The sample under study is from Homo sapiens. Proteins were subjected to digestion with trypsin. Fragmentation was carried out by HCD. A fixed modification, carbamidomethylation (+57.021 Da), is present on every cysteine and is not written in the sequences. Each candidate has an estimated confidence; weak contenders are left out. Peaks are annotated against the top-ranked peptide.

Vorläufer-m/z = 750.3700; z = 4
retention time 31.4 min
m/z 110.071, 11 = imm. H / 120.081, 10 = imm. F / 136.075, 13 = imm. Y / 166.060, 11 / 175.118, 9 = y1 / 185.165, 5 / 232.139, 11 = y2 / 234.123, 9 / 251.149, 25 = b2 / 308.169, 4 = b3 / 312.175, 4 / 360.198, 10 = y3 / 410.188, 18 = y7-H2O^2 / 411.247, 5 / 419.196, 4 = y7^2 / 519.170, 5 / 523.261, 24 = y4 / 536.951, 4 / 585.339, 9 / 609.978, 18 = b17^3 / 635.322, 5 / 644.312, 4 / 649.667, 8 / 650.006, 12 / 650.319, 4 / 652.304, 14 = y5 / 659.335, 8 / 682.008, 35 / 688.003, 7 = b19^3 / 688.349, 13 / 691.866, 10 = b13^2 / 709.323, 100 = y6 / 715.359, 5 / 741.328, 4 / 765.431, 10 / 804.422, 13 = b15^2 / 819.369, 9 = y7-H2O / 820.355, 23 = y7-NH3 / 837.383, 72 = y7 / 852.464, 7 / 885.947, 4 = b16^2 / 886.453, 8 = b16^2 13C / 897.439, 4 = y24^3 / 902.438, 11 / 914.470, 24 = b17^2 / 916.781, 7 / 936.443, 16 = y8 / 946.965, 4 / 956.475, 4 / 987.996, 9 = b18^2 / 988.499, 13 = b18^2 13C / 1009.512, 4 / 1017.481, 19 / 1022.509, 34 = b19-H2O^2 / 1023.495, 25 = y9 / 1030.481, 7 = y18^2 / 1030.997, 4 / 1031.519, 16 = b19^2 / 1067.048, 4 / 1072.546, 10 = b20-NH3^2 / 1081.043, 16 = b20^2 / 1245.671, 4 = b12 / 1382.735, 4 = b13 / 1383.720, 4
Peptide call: IHGKSSQTVAVHHPQYGFSVQGEYQGR via the M+1 peak
How sure: fairly high, 90%
PTMs: none | Chemical formula: C132H197N41O40 | Calculated monoisotopic mass: 2996.4642 Da | Cleavages seen: 17 of 26